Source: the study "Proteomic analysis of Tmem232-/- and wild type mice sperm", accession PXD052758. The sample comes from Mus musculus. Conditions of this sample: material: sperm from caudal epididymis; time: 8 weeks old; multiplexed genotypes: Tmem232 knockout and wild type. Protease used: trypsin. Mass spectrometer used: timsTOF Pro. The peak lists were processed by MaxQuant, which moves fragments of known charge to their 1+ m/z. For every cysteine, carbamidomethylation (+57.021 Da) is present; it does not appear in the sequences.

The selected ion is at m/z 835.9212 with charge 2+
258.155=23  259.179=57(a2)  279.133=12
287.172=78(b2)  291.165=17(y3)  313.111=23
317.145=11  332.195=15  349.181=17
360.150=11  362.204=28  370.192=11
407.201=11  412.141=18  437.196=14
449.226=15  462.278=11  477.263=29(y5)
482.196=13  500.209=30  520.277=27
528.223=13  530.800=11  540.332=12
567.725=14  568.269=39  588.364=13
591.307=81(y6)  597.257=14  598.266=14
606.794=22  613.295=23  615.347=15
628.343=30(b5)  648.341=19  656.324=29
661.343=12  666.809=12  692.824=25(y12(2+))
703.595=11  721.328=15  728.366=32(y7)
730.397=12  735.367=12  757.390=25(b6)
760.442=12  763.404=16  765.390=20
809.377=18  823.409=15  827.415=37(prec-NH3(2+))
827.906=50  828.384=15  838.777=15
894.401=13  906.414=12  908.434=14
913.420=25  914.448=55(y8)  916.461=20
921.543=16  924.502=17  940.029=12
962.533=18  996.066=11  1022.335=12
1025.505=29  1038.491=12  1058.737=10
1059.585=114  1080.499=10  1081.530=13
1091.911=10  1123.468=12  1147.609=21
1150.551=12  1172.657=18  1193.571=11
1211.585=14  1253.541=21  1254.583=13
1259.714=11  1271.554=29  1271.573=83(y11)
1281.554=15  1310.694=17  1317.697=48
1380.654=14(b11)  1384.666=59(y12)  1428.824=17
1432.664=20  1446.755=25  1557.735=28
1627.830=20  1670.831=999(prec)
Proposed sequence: (+26.02)-IFINNEWHNSVSGK
Est. probability: 0.80
Alternative assignments: anything else, probability 0.20